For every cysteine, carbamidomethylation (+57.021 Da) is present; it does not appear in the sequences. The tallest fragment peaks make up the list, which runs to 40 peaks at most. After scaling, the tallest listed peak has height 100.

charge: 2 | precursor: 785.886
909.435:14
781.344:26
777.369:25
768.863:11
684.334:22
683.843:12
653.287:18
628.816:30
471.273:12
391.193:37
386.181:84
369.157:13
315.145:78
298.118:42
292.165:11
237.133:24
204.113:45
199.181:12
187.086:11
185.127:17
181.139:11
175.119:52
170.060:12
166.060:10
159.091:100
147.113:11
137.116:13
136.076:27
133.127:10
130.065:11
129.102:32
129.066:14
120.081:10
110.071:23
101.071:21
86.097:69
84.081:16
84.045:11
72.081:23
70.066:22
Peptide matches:
1. WQAIYKQFDTDR (very high)
From protein: Calpain small subunit 1 (CAPNS1, P04632)
Location: 174-185
Order taken from the database: W1-Q2, I4-Y5, F8-D9, T10-D11
Assignments: {"Imm-Q-NH3": 84.045, "Imm-K-NH3": 84.081, "Imm-L/I": 86.097, "Imm-Q": 101.071, "Imm-F": 120.081, "Imm-Y": 136.076, "Imm-W": 159.091, "y1": 175.119, "int(AI)": 185.127, "int(YK)": 292.165, "b2-NH3": 298.118, "b2": 315.145, "b3-NH3": 369.157, "b3": 386.181, "y3": 391.193, "y10++": 628.816, "y5": 653.287, "y11-H2O++": 683.843, "y11-NH3++": 684.334, "precursor-NH3++": 777.369, "y6": 781.344, "y7": 909.435}

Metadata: In terms of species, the sample is from Homo sapiens. Experimental condition: strain: U2OS; material: cells; extract: cytosolic fraction; method: SILAC labelling, Q Exactive. Protease: trypsin. Fragmentation used: HCD.